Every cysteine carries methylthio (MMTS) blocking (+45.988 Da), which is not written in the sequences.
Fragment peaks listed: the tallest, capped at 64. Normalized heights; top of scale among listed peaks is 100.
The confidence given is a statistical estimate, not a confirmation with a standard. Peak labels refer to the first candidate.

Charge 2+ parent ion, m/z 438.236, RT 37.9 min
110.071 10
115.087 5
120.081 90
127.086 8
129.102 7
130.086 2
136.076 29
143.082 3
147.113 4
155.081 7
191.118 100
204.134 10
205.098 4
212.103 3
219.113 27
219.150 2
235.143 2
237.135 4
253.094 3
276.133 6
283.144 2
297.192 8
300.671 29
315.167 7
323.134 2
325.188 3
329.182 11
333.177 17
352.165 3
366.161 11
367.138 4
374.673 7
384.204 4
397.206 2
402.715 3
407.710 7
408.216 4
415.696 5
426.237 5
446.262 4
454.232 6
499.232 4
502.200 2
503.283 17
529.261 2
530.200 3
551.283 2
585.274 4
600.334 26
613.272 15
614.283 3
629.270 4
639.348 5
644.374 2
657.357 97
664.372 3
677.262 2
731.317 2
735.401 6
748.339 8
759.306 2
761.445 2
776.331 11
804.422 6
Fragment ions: 147.113 y1 +K, 204.134 y2 +G, 333.177 y3 +E, 446.262 y4 +I, 503.283 y5 +G, 600.334 y6 +P, 300.671 y6^2, 657.357 y7 +G, 329.182 y7^2, 804.422 y8 +F, 402.715 y8^2, 219.113 b2 +AF, 276.133 b3 +G, 129.102 y1-H2O, 130.086 y1-NH3, 315.167 y3-H2O, 639.348 y7-H2O, 191.118 a2, 127.086 internal-GP-CO, 155.081 internal-GP, 205.098 internal-FG, 212.103 internal-GPG, 325.188 internal-GPGI, 397.206 internal-PGIE, 454.232 internal-PGIEG, 120.081 imm. F
Ranked matches:
1. AFGPGIEGK (near certain)
Mods: none
Molecular formula: C40H62N10O12
Calculated monoisotopic mass: 874.4549 Da
Bond coverage: 8 of 8
Protein's organism: Rattus norvegicus

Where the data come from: The sample was taken from Rattus norvegicus. Recorded for this sample: strain: BXH6 recombinant inbred; material: liver; genotype: Tuft1 nonsense mutant. Cleaved with trypsin. Peptides were fragmented with HCD and the spectra were recorded on Orbitrap Exploris 480.